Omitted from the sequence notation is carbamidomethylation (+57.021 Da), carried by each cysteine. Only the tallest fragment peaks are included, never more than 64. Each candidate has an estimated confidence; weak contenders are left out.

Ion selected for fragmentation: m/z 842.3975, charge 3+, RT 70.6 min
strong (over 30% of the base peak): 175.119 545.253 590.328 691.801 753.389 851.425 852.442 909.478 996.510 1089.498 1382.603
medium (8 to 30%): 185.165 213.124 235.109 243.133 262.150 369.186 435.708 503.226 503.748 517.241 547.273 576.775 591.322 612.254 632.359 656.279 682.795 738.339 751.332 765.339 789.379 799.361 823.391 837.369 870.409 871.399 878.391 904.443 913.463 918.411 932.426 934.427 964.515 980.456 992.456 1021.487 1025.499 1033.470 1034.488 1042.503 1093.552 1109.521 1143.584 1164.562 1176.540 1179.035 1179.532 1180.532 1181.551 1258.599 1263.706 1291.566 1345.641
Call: APTSQRNDYFSDFSGVYSQISR
Assignment confidence: very strong, 99%
Lower-ranked matches: none close
Mods: none
Monoisotopic mass: 2524.1619 Da
Mass error: +3.5 ppm
Matched intensity: 56%
Bond coverage: 13 of 21
Measured neutral mass: 2524.171 Da
Order taken from the database: A1-P2, T3-D8, S18-I20
Annotated peaks: y6 at 753.39 | y9 at 996.51 | y8 at 909.48 | b12^2 at 691.80 | y7 at 852.44 | y5 at 590.33 | y1 at 175.12 | b12 at 1382.60 | b9 at 1033.47 | y10 at 1143.58 | y12 at 1345.64 | y11 at 1258.60 | b8 at 870.41 | b10 at 1180.53 | y20^2 isotope at 1179.53 | b9^2 at 517.24 | b12-H2O^2 at 682.80 | y2 at 262.15 | b8^2 at 435.71 | b16-NH3^2 at 878.39 | b7-H2O^2 at 369.19 | y20^2 at 1179.04 | y16-NH3^2 at 934.43 | internal FS at 235.11 | b15^2 at 837.37 | b13^2 at 765.34

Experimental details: Proteolysis was carried out with trypsin. Run on Q Exactive HF-X, fragmented with HCD.